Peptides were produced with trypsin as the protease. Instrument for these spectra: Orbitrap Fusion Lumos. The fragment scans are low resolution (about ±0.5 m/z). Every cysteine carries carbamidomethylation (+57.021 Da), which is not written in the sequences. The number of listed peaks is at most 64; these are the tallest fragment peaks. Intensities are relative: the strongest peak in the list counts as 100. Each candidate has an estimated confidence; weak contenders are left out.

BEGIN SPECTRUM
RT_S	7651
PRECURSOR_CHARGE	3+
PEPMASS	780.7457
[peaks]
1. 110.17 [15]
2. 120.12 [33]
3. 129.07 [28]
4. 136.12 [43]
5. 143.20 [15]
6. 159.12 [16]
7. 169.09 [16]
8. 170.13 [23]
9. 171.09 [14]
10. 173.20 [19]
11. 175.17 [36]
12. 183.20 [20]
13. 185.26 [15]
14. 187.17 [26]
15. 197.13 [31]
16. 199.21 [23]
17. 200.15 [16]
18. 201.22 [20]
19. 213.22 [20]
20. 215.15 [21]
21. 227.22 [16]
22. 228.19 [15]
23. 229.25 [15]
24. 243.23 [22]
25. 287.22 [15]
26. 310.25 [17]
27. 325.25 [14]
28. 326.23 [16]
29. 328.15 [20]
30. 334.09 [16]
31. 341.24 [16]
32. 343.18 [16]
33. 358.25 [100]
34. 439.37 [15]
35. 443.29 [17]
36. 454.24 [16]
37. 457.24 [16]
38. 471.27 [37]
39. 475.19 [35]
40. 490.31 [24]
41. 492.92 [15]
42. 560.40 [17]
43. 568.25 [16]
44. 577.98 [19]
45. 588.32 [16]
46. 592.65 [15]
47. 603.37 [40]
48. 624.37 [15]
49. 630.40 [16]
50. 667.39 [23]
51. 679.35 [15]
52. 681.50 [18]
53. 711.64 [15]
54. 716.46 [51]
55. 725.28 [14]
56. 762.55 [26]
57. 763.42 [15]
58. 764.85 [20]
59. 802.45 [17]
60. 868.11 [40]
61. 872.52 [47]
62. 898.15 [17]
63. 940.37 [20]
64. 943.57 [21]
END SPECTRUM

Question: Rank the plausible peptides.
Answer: ESM(+15.99)EIIQAHGATLAGVLISLDR
Estimated confidence: confident, 99%
Other candidates: nothing close

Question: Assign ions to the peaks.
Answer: 110.17 H immonium | 175.17 y1 | 475.19 b4-H2O or y14(3+) | 490.31 y4 | 603.37 y5 | 716.46 y6 | 868.11 y17(2+) | 872.52 y8 | 943.57 y9

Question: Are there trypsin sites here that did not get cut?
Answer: Zero missed sites.

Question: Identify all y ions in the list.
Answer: y1, y4, y5, y6, y8, y9 and y17.